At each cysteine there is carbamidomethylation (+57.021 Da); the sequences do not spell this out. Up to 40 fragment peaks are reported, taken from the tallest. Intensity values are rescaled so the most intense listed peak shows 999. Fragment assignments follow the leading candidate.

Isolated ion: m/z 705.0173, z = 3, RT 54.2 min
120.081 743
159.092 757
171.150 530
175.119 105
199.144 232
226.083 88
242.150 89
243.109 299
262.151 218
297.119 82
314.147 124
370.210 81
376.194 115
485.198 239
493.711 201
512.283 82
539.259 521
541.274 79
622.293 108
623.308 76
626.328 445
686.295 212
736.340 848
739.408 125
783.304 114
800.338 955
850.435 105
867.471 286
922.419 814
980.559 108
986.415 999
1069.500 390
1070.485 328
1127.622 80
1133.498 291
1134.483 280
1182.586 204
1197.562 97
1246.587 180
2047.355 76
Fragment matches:
- 175.119: y1+
- 262.151: y2+
- 376.194: y3+
- 539.259: y4+
- 686.295: y5+
- 800.338: y6+
- 986.415: y7+
- 493.711: y7++
- 1133.498: y8+
- 199.144: b2+
- 512.283: b5+
- 626.328: b6+
- 739.408: b7+
- 867.471: b8+
- 980.559: b9+
- 1127.622: b10+
- 622.293: y5-CH4SO+
- 736.340: y6-CH4SO+
- 783.304: y6-NH3+
- 922.419: y7-CH4SO+
- 485.198: y7-NH3++
- 850.435: b8-NH3+
- 171.150: a2+
- 242.150: internal-LQ
- 243.109: internal-NQ
- 314.147: internal-NQA
- 120.081: F immonium
- 159.092: W immonium
Proposed peptide: VVNQANLQLFWNM[Oxidation]YNSR
Reliability: very strong
PTMs: oxidation on M13; Elemental formula: C94H141N27O27S; Calculated mass: 2112.0211 Da; Precursor mass error: +4.2 ppm; Intensity explained: 83%; Observed mass: 2112.030 Da

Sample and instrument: The biological material was derived from Homo sapiens. Fragmentation = HCD.